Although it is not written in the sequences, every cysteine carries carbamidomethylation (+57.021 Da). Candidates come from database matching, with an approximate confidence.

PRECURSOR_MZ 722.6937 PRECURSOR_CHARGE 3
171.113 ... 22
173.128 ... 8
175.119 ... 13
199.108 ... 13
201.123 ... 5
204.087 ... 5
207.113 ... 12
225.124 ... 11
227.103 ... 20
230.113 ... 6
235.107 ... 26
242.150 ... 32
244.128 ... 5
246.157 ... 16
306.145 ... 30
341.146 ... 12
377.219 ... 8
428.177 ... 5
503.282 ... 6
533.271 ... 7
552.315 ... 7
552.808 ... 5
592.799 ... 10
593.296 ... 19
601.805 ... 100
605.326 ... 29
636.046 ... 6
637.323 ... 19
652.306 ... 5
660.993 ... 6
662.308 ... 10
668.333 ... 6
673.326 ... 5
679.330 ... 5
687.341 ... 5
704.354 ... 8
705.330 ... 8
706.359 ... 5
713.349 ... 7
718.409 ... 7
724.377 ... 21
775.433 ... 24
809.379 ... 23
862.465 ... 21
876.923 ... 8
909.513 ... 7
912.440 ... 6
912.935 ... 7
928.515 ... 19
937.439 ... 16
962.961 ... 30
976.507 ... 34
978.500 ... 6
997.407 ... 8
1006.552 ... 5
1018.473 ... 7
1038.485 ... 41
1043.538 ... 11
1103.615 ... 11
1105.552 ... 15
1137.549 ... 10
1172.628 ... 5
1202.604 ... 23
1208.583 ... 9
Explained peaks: 503.282: y4; 928.515: y8; 1043.538: y9 +D; 876.923: y15++; 912.440: y16++ +A; 962.961: y17++ +T; 242.150: b2 +LQ; 244.128: y2-H2O; 1018.473: y18-NH3++; 225.124: b2-NH3; 912.935: y16++ M+1
What it could be:
  LQTASDESYKDPTNIQLS[Formyl]K	40%

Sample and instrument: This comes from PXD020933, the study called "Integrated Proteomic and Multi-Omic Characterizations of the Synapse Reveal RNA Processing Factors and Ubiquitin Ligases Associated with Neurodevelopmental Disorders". The study covers Homo sapiens and Mus musculus. Experimental condition: strain: hiPSC-derived induced neurons; material: induced neurons; time: 3 weeks; extract: postsynaptic density fraction. Protease for the digest: trypsin. Spectra were acquired by HCD fragmentation; the instrument was Q Exactive.